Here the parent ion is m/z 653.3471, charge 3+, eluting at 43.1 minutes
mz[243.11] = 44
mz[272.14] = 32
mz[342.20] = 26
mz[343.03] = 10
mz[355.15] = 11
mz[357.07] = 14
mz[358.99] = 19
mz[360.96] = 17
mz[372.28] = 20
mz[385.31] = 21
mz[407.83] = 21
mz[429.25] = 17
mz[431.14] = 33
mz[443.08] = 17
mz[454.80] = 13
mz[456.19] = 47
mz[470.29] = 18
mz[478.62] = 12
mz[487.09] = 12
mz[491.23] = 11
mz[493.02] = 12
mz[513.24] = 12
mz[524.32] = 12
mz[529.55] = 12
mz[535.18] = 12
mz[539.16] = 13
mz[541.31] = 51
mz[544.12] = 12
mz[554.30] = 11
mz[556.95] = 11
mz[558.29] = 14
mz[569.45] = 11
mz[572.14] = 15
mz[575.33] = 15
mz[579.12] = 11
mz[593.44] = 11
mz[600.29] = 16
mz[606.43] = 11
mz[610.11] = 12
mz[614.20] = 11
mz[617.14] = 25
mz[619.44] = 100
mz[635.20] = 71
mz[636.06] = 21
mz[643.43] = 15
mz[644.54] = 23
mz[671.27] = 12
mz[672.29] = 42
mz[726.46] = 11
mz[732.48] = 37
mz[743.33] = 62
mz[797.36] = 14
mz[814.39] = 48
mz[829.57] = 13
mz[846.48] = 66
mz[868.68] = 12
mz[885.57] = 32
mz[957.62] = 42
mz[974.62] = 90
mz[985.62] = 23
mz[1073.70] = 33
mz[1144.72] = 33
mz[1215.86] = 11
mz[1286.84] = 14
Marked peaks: {"b2": 243.11, "y2": 272.14, "b3": 342.20, "y3": 385.31, "y4": 456.19, "b4": 470.29, "b10++": 493.02, "b5-NH3": 524.32, "b5": 541.31, "b11++": 556.95, "y5": 619.44, "b6": 672.29, "y6": 732.48, "b7": 743.33, "b8-NH3": 797.36, "b8": 814.39, "y7": 846.48, "y8": 974.62, "y9": 1073.70, "y10": 1144.72, "y12": 1286.84}
Possible sequences: {"[+57.0215]-NAVQAMAAAVQNLYAIPR": 0.60}

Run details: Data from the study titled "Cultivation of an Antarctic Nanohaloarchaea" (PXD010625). Recorded for this sample: run type: fraction series; organism: Candidatus Nanohaloarchaeum antarcticus with Halorubrum lacusprofundi (enrichment co-culture); material: cells (whole cell protein extract); extract: SDS-PAGE gel slice, in-gel trypsin digest; fraction: gel slice 175-315 kDa. Proteolysis: trypsin. The measurements were made on Orbitrap Fusion Lumos. Fragments were measured at unit resolution, so match them within 0.5 m/z.